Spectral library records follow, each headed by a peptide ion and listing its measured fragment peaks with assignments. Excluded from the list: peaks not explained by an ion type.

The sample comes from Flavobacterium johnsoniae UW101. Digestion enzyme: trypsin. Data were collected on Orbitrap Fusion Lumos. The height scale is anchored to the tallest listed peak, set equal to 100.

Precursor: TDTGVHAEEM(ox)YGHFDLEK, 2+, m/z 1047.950
209.10=100% HA internal
217.08=53% b2
258.14=67% y2-H2O
276.15=67% y2
338.14=30% HAE internal
357.14=80% b4-H2O
375.15=73% b4
389.24=87% y3
395.20=35% TGVH internal
400.16=29% HFD internal
457.18=43% GHFD internal
474.21=26% b5
504.26=100% y4
583.28=68% a6
593.27=53% b6-H2O
611.28=93% b6
651.33=77% y5
654.32=27% a7
664.31=30% b7-H2O
682.31=77% b7
788.39=68% y6
811.35=76% b8
845.41=38% y7
853.84=45% b15²⁺
940.40=75% b9
1008.47=45% y8
1023.43=31% b10-CH4SO
1091.51=41% y9-CH4SO
1243.52=35% b12-CH4SO
1349.59=56% y11-CH4SO
1380.57=31% b13-CH4SO
1420.63=89% y12-CH4SO
1421.63=96% y12-CH4SO 13C
1484.62=53% y12
1557.69=75% y13-CH4SO
Match probability: 99%